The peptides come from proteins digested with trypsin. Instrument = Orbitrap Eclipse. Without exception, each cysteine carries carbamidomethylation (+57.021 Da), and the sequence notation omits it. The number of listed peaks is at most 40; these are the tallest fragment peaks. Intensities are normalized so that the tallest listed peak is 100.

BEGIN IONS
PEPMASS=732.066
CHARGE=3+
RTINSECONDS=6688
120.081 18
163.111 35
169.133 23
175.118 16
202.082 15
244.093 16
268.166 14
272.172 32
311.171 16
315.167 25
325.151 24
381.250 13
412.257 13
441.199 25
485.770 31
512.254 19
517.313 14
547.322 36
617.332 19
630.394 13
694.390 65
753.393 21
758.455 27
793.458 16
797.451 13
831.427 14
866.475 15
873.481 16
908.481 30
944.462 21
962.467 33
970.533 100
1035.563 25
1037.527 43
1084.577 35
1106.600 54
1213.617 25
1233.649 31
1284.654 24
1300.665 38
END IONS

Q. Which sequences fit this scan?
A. NSIAGGLLALAENPDQLQTLR
Chance of being right: 0.99

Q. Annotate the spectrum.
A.
ion	m/z
y1	175.118
y4	517.313
y5	630.394
y6	758.455
y7	873.481
y8	970.533
y8^2	485.770
y9	1084.577
y10	1213.617
y11	1284.654
b2	202.082
b3	315.167
b9	797.451

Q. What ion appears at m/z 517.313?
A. m/z 517.313 is due to y4, that is, the last 4 residues (QTLR), charge 1+.

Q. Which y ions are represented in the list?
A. y1, y4, y5, y6, y7, y8, y9, y10 and y11.

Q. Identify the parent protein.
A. Putative cytochrome P450 126 (cyp126, P9WPN9), residues 260 to 280.

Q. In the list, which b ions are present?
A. b2, b3 and b9.